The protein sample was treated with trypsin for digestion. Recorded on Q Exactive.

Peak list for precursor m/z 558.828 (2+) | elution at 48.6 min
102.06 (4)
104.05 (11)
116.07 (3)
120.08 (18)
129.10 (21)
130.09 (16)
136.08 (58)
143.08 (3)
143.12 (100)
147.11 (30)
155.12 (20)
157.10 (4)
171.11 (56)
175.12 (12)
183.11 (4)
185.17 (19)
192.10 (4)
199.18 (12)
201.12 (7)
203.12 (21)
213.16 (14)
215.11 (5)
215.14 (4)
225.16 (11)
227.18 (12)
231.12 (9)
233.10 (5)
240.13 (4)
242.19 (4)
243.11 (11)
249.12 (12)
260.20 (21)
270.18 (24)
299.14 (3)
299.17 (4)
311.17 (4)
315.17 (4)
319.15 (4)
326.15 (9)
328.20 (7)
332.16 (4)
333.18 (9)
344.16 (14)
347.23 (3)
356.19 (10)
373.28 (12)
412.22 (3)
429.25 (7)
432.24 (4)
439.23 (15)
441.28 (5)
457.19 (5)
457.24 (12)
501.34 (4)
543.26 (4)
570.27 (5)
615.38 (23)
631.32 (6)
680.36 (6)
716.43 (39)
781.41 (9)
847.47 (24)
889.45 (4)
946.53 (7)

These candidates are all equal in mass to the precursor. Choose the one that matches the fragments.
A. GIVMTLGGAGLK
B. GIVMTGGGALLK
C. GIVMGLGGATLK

Candidate B.

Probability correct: 0.99
Fragment ions: {"a2": 143.12, "b2": 171.11, "y8": 716.43, "y1": 147.11, "b3": 270.18, "y9": 847.47, "y7": 615.38, "y2": 260.20, "y1-H2O": 129.10, "VM-CO internal": 203.12, "IV-CO internal": 185.17, "y1-NH3": 130.09, "IV internal": 213.16, "LL-CO internal": 199.18, "y3": 373.28, "LL internal": 227.18, "GGGA internal": 243.11, "imm. M": 104.05, "VM internal": 231.12, "y10": 946.53, "MT internal": 233.10, "GGAL internal": 299.17, "y5": 501.34, "a3": 242.19}